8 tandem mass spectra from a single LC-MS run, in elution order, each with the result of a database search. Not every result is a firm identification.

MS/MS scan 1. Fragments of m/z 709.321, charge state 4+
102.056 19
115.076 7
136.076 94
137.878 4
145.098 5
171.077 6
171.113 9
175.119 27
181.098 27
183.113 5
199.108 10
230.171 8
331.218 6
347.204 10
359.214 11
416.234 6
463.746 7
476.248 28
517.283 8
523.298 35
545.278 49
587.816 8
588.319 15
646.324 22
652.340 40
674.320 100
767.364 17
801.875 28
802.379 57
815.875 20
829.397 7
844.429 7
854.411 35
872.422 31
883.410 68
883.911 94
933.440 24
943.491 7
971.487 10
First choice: [TMT6plex]-EGEEPTVYS[Phospho]DDEEPK[TMT6plex]DETAR
Probability correct: 99%
Alternative assignments: none found
Modifications: a TMT 6/10/11-plex tag on the N-terminus, phosphorylation on S9 and a TMT 6/10/11-plex tag on K15 | Cleavages seen: 13 of 19 | Species: Mus musculus
Peak identities:
102.056 19 Imm-E
115.076 7 n/a
136.076 94 Imm-Y
137.878 4 n/a
145.098 5 n/a
171.077 6 n/a
171.113 9 int PT-CO
175.119 27 y1
181.098 27 int PT-H2O
183.113 5 n/a
199.108 10 int PT
230.171 8 cleaved tag
331.218 6 a1
347.204 10 y3
359.214 11 b1
416.234 6 b2
463.746 7 n/a
476.248 28 y4
517.283 8 a3
523.298 35 y7++
545.278 49 b3
587.816 8 y8++
588.319 15 n/a
646.324 22 a4
652.340 40 y9++
674.320 100 b4
767.364 17 y11++
801.875 28 y12-H3PO4++
802.379 57 n/a
815.875 20 n/a
829.397 7 n/a
844.429 7 a6
854.411 35 b6-H2O
872.422 31 b6
883.410 68 y13-H3PO4++
883.911 94 y13-H3PO4++ iso1
933.440 24 n/a
943.491 7 a7
971.487 10 b7

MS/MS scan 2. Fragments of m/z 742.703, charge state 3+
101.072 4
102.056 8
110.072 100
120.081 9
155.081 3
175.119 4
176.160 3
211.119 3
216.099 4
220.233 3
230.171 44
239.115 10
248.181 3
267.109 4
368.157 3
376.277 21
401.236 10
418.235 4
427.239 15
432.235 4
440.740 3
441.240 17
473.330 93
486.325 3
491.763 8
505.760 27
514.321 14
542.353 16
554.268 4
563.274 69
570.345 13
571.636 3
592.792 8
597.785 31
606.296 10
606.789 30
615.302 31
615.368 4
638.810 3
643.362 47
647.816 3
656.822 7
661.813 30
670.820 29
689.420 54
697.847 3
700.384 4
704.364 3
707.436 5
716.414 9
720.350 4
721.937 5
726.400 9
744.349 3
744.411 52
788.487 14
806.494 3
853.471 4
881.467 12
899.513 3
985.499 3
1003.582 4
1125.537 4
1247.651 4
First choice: [TMT6plex]-GNLETHEDSQVFS[Phospho]PK[TMT6plex]
Probability correct: 99%
Alternative assignments: none found
Modifications: a TMT 6/10/11-plex tag on the N-terminus, phosphorylation on S13 and a TMT 6/10/11-plex tag on K15 | Cleavages seen: 12 of 14 | Species: Mus musculus
Peak identities:
101.072 4 Imm-Q
102.056 8 Imm-E
110.072 100 Imm-H
120.081 9 Imm-F
155.081 3 n/a
175.119 4 n/a
176.160 3 n/a
211.119 3 int TH-CO
216.099 4 int SQ
220.233 3 n/a
230.171 44 cleaved tag
239.115 10 int TH
248.181 3 n/a
267.109 4 int HE
368.157 3 int ETH
376.277 21 y1
401.236 10 b2
418.235 4 n/a
427.239 15 n/a
432.235 4 b6-H2O++
440.740 3 n/a
441.240 17 b6++
473.330 93 y2
486.325 3 a3
491.763 8 n/a
505.760 27 b7++
514.321 14 b3
542.353 16 y3-H3PO4
554.268 4 b8-H2O++
563.274 69 b8++
570.345 13 n/a
571.636 3 n/a
592.792 8 n/a
597.785 31 b9-H2O++
606.296 10 n/a
606.789 30 b9++
615.302 31 n/a
615.368 4 a4
638.810 3 n/a
643.362 47 b4
647.816 3 n/a
656.822 7 n/a
661.813 30 b10-H2O++
670.820 29 b10++
689.420 54 y4-H3PO4
697.847 3 n/a
700.384 4 n/a
704.364 3 n/a
707.436 5 n/a
716.414 9 a5
720.350 4 b11++
721.937 5 n/a
726.400 9 b5-H2O
744.349 3 n/a
744.411 52 b5
788.487 14 y5-H3PO4
806.494 3 n/a
853.471 4 a6
881.467 12 b6
899.513 3 n/a
985.499 3 n/a
1003.582 4 y7-H3PO4
1125.537 4 b8
1247.651 4 y9-H3PO4

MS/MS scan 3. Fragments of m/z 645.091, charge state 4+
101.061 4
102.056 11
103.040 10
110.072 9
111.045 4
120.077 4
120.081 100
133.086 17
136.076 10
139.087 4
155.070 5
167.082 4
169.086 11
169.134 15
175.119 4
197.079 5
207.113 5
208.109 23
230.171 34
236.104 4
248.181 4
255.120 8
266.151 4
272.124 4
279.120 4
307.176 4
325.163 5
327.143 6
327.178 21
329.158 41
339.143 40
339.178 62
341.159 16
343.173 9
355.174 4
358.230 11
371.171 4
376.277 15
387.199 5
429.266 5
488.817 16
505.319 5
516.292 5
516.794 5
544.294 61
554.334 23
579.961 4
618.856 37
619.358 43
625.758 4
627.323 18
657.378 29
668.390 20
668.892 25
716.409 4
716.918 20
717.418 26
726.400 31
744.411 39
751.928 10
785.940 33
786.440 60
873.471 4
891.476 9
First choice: [TMT6plex]-QADLSFSS[Phospho]PVEMK[TMT6plex]NEK[TMT6plex]
Probability correct: 80%
Alternative assignments: [TMT6plex]-QADLSFS[Phospho]SPVEMK[TMT6plex]NEK[TMT6plex], probability 20%
Same sequence; the site is what is uncertain.
Species: Mus musculus
Peak identities for the leading candidate:
101.061 4 n/a
102.056 11 Imm-E
103.040 10 n/a
110.072 9 n/a
111.045 4 n/a
120.077 4 n/a
120.081 100 Imm-F
133.086 17 n/a
136.076 10 n/a
139.087 4 n/a
155.070 5 n/a
167.082 4 n/a
169.086 11 n/a
169.134 15 n/a
175.119 4 n/a
197.079 5 n/a
207.113 5 n/a
208.109 23 n/a
230.171 34 cleaved tag
236.104 4 n/a
248.181 4 n/a
255.120 8 n/a
266.151 4 n/a
272.124 4 n/a
279.120 4 n/a
307.176 4 n/a
325.163 5 n/a
327.143 6 n/a
327.178 21 n/a
329.158 41 n/a
339.143 40 n/a
339.178 62 n/a
341.159 16 n/a
343.173 9 n/a
355.174 4 n/a
358.230 11 b1
371.171 4 n/a
376.277 15 y1
387.199 5 n/a
429.266 5 b2
488.817 16 y4++
505.319 5 y2
516.292 5 n/a
516.794 5 n/a
544.294 61 b3
554.334 23 y5++
579.961 4 n/a
618.856 37 y6++
619.358 43 y3
625.758 4 n/a
627.323 18 n/a
657.378 29 b4
668.390 20 y7++
668.892 25 y7++ iso1
716.409 4 n/a
716.918 20 y8++
717.418 26 int VEMK[TMT6plex]
726.400 31 b5-H2O
744.411 39 b5
751.928 10 n/a
785.940 33 n/a
786.440 60 n/a
873.471 4 b6-H2O
891.476 9 b6

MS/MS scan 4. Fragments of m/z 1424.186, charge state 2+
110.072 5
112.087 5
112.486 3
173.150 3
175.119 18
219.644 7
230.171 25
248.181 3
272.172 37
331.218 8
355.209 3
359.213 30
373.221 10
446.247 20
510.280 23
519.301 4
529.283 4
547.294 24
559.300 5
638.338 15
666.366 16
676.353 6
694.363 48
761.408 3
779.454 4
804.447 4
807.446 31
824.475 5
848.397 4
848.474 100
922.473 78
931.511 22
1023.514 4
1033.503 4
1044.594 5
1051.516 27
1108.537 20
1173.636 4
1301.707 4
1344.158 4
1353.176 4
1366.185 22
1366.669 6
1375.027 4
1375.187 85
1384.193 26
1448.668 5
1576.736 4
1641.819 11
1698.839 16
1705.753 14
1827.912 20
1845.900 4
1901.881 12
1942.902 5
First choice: [TMT6plex]-ESTFLDEGPNEQEIT[Phospho]PLQHTPR
Probability correct: 99%
Alternative assignments: none found
Modifications: a TMT 6/10/11-plex tag on the N-terminus and phosphorylation on T15 | Cleavages seen: 16 of 21 | Species: Mus musculus
Peak identities:
110.072 5 Imm-H
112.087 5 Imm-R-NH3
112.486 3 n/a
173.150 3 n/a
175.119 18 y1
219.644 7 n/a
230.171 25 cleaved tag
248.181 3 n/a
272.172 37 y2
331.218 8 a1
355.209 3 y3-H2O
359.213 30 b1
373.221 10 y3
446.247 20 b2
510.280 23 y4
519.301 4 a3
529.283 4 b3-H2O
547.294 24 b3
559.300 5 n/a
638.338 15 y5
666.366 16 a4
676.353 6 b4-H2O
694.363 48 b4
761.408 3 n/a
779.454 4 a5
804.447 4 n/a
807.446 31 b5
824.475 5 n/a
848.397 4 n/a
848.474 100 y7
922.473 78 b6
931.511 22 y8-H3PO4
1023.514 4 a7
1033.503 4 b7-H2O
1044.594 5 y9-H3PO4
1051.516 27 b7
1108.537 20 b8
1173.636 4 y10-H3PO4
1301.707 4 y11-H3PO4
1344.158 4 n/a
1353.176 4 n/a
1366.185 22 n/a
1366.669 6 n/a
1375.027 4 n/a
1375.187 85 precursor-H3PO4++
1384.193 26 n/a
1448.668 5 b11
1576.736 4 b12
1641.819 11 n/a
1698.839 16 n/a
1705.753 14 n/a
1827.912 20 y16-H3PO4
1845.900 4 n/a
1901.881 12 n/a
1942.902 5 n/a

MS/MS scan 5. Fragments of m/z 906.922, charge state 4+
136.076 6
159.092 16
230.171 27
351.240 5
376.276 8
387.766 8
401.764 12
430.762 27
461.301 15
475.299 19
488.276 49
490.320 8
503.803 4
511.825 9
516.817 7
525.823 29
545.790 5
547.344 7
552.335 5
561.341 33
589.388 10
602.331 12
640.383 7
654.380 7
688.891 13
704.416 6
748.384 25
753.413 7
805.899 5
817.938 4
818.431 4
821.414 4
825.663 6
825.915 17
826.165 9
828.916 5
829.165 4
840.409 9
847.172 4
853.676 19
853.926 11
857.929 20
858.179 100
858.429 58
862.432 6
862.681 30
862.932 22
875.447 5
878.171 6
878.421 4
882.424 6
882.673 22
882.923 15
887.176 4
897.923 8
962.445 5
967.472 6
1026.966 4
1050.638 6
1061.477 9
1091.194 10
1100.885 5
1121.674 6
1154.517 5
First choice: [TMT6plex]-K[TMT6plex]NTFTAWS[Phospho]EEDS[Phospho]DYEIDDRDVNK[TMT6plex]
Probability correct: 99%
Alternative assignments: none found
Modifications: a TMT 6/10/11-plex tag on the N-terminus, a TMT 6/10/11-plex tag on K1, phosphorylation on S8, phosphorylation on S12 and a TMT 6/10/11-plex tag on K23 | Cleavages seen: 16 of 22 | Species: Mus musculus
Peak identities:
136.076 6 Imm-Y
159.092 16 Imm-W
230.171 27 cleaved tag
351.240 5 b2++
376.276 8 y1
387.766 8 n/a
401.764 12 b3++
430.762 27 y5++
461.301 15 n/a
475.299 19 b4++
488.276 49 y6++
490.320 8 y2
503.803 4 n/a
511.825 9 n/a
516.817 7 b5-H2O++
525.823 29 b5++
545.790 5 y7++
547.344 7 n/a
552.335 5 b6-H2O++
561.341 33 b6++
589.388 10 y3
602.331 12 y8++
640.383 7 n/a
654.380 7 b7++
688.891 13 b8-H3PO4++
704.416 6 y4
748.384 25 y10++
753.413 7 b9-H3PO4++
805.899 5 y11++
817.938 4 b10-H3PO4++
818.431 4 n/a
821.414 4 n/a
825.663 6 n/a
825.915 17 n/a
826.165 9 n/a
828.916 5 n/a
829.165 4 n/a
840.409 9 y12-H3PO4++
847.172 4 n/a
853.676 19 n/a
853.926 11 n/a
857.929 20 n/a
858.179 100 n/a
858.429 58 n/a
862.432 6 n/a
862.681 30 n/a
862.932 22 n/a
875.447 5 b11-H3PO4++
878.171 6 n/a
878.421 4 n/a
882.424 6 precursor-H3PO4++++
882.673 22 precursor-H3PO4++++ iso1
882.923 15 precursor-H3PO4++++ iso2
887.176 4 n/a
897.923 8 y13-H3PO4++
962.445 5 y14-H3PO4++
967.472 6 n/a
1026.966 4 y15-H3PO4++
1050.638 6 b5
1061.477 9 n/a
1091.194 10 n/a
1100.885 5 n/a
1121.674 6 b6
1154.517 5 n/a

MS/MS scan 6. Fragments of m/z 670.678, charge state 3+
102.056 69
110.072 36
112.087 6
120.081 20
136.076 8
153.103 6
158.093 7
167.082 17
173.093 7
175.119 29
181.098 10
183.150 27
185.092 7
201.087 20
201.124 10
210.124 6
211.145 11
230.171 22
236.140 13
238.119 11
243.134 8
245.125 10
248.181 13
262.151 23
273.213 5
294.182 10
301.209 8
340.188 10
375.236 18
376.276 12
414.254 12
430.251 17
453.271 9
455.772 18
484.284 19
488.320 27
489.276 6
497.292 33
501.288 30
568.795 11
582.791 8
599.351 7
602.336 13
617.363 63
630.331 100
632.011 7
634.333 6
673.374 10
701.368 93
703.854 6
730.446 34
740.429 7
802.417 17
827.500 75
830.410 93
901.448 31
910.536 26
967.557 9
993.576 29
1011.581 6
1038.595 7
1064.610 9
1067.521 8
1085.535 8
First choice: [TMT6plex]-AEAEAEATT[Phospho]PIELISR
Probability correct: 98%
Alternative assignments: none found
Modifications: a TMT 6/10/11-plex tag on the N-terminus and phosphorylation on T9 | Cleavages seen: 14 of 15 | Species: Mus musculus
Peak identities:
102.056 69 Imm-E
110.072 36 n/a
112.087 6 Imm-R-NH3
120.081 20 n/a
136.076 8 n/a
153.103 6 n/a
158.093 7 y1-NH3
167.082 17 n/a
173.093 7 int AT
175.119 29 y1
181.098 10 n/a
183.150 27 int PI-CO
185.092 7 n/a
201.087 20 int EA
201.124 10 int IS
210.124 6 n/a
211.145 11 int PI
230.171 22 cleaved tag
236.140 13 n/a
238.119 11 n/a
243.134 8 int IE
245.125 10 y2-NH3
248.181 13 n/a
262.151 23 y2
273.213 5 a1
294.182 10 n/a
301.209 8 b1
340.188 10 int PIE
375.236 18 y3
376.276 12 n/a
414.254 12 y7++
430.251 17 b2
453.271 9 int PIEL
455.772 18 y8-H3PO4++
484.284 19 n/a
488.320 27 y4
489.276 6 n/a
497.292 33 n/a
501.288 30 b3
568.795 11 n/a
582.791 8 n/a
599.351 7 y5-H2O
602.336 13 a4
617.363 63 y5
630.331 100 b4
632.011 7 n/a
634.333 6 n/a
673.374 10 a5
701.368 93 b5
703.854 6 n/a
730.446 34 y6
740.429 7 n/a
802.417 17 a6
827.500 75 y7
830.410 93 b6
901.448 31 b7
910.536 26 y8-H3PO4
967.557 9 n/a
993.576 29 n/a
1011.581 6 y9-H3PO4
1038.595 7 n/a
1064.610 9 n/a
1067.521 8 n/a
1085.535 8 b9-H3PO4

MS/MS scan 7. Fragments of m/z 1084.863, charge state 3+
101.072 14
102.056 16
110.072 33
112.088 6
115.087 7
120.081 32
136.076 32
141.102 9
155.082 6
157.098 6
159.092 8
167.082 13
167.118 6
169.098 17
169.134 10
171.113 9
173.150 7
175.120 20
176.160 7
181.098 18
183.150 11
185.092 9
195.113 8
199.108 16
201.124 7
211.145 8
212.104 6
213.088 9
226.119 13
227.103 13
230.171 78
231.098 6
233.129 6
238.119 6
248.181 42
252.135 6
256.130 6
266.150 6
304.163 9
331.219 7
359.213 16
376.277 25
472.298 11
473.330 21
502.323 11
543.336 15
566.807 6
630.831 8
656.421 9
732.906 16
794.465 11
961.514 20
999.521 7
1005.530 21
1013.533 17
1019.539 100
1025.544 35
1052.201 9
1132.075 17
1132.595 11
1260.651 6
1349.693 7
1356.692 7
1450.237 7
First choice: [TMT6plex]-ELALS[Phospho]S[Phospho]PEDLTQDFEELK[TMT6plex]REER
Probability correct: 90%
Alternative assignments: none found
Modifications: a TMT 6/10/11-plex tag on the N-terminus, phosphorylation on S5, phosphorylation on S6 and a TMT 6/10/11-plex tag on K18 | Cleavages seen: 9 of 21 | Species: Mus musculus
Peak identities:
101.072 14 Imm-Q
102.056 16 Imm-E
110.072 33 n/a
112.088 6 Imm-R-NH3
115.087 7 n/a
120.081 32 Imm-F
136.076 32 n/a
141.102 9 n/a
155.082 6 n/a
157.098 6 n/a
159.092 8 n/a
167.082 13 n/a
167.118 6 n/a
169.098 17 n/a
169.134 10 n/a
171.113 9 n/a
173.150 7 n/a
175.120 20 y1
176.160 7 n/a
181.098 18 n/a
183.150 11 n/a
185.092 9 n/a
195.113 8 n/a
199.108 16 n/a
201.124 7 n/a
211.145 8 n/a
212.104 6 n/a
213.088 9 n/a
226.119 13 n/a
227.103 13 n/a
230.171 78 cleaved tag
231.098 6 n/a
233.129 6 n/a
238.119 6 n/a
248.181 42 n/a
252.135 6 n/a
256.130 6 n/a
266.150 6 n/a
304.163 9 y2
331.219 7 a1
359.213 16 b1
376.277 25 n/a
472.298 11 b2
473.330 21 n/a
502.323 11 n/a
543.336 15 b3
566.807 6 n/a
630.831 8 n/a
656.421 9 b4
732.906 16 y9++
794.465 11 n/a
961.514 20 y13++
999.521 7 n/a
1005.530 21 n/a
1013.533 17 n/a
1019.539 100 n/a
1025.544 35 n/a
1052.201 9 precursor-H3PO4+++
1132.075 17 y16++
1132.595 11 n/a
1260.651 6 n/a
1349.693 7 n/a
1356.692 7 n/a
1450.237 7 n/a

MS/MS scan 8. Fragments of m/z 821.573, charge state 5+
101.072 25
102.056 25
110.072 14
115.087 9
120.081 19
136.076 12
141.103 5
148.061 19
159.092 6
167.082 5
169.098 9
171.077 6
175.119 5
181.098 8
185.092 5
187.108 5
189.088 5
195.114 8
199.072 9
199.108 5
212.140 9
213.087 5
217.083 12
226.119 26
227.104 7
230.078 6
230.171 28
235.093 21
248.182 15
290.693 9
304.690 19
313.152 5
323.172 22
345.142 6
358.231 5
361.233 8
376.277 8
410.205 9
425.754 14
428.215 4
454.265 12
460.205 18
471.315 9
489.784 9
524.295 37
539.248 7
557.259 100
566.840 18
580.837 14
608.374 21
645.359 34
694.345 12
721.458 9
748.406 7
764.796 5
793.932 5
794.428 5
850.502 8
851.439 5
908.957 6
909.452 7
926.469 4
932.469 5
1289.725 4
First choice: [TMT6plex]-QLHIEGAS[Phospho]LELS[Phospho]DDDTESK[TMT6plex]TSDVNDTQPPQSE
Probability correct: 20%
Alternative assignments: [TMT6plex]-QLHIEGAS[Phospho]LELSDDDTESK[TMT6plex]TS[Phospho]DVNDTQPPQSE, probability 15%; [TMT6plex]-QLHIEGAS[Phospho]LELSDDDTES[Phospho]K[TMT6plex]TSDVNDTQPPQSE, probability 15%; [TMT6plex]-QLHIEGAS[Phospho]LELSDDDT[Phospho]ESK[TMT6plex]TSDVNDTQPPQSE, probability 15%
Same sequence; the site is what is uncertain.
Peak identities for the leading candidate:
101.072 25 Imm-Q
102.056 25 Imm-E
110.072 14 Imm-H
115.087 9 n/a
120.081 19 n/a
136.076 12 n/a
141.103 5 n/a
148.061 19 y1
159.092 6 n/a
167.082 5 n/a
169.098 9 n/a
171.077 6 int TS-H2O
175.119 5 n/a
181.098 8 n/a
185.092 5 n/a
187.108 5 n/a
189.088 5 int TS
195.114 8 int PP
199.072 9 n/a
199.108 5 n/a
212.140 9 n/a
213.087 5 n/a
217.083 12 y2-H2O
226.119 26 int QP
227.104 7 n/a
230.078 6 int ND
230.171 28 cleaved tag
235.093 21 y2
248.182 15 n/a
290.693 9 n/a
304.690 19 b3++
313.152 5 int PQS
323.172 22 int QPP
345.142 6 y3-H2O
358.231 5 b1
361.233 8 b4++
376.277 8 n/a
410.205 9 int PPQS
425.754 14 b5++
428.215 4 n/a
454.265 12 b6++
460.205 18 y4
471.315 9 b2
489.784 9 b7++
524.295 37 b8-H3PO4++
539.248 7 y5-H2O
557.259 100 y5
566.840 18 n/a
580.837 14 b9-H3PO4++
608.374 21 b3
645.359 34 b10-H3PO4++
694.345 12 b10++
721.458 9 b4
748.406 7 n/a
764.796 5 n/a
793.932 5 n/a
794.428 5 n/a
850.502 8 b5
851.439 5 n/a
908.957 6 n/a
909.452 7 n/a
926.469 4 n/a
932.469 5 n/a
1289.725 4 n/a

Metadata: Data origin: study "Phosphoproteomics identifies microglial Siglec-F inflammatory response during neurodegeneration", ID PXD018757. Sample organism: Mus musculus. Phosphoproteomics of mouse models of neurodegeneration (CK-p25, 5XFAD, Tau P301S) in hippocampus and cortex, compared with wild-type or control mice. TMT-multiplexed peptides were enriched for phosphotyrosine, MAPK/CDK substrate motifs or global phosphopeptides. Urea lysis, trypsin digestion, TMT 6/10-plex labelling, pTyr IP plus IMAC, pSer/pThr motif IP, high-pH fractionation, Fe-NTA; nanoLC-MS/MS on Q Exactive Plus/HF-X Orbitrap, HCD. Sample details: method: TMT labelled, phosphopeptide enrichment, LC-MS/MS. The peptides result from digestion with trypsin. MS/MS fragmentation: HCD.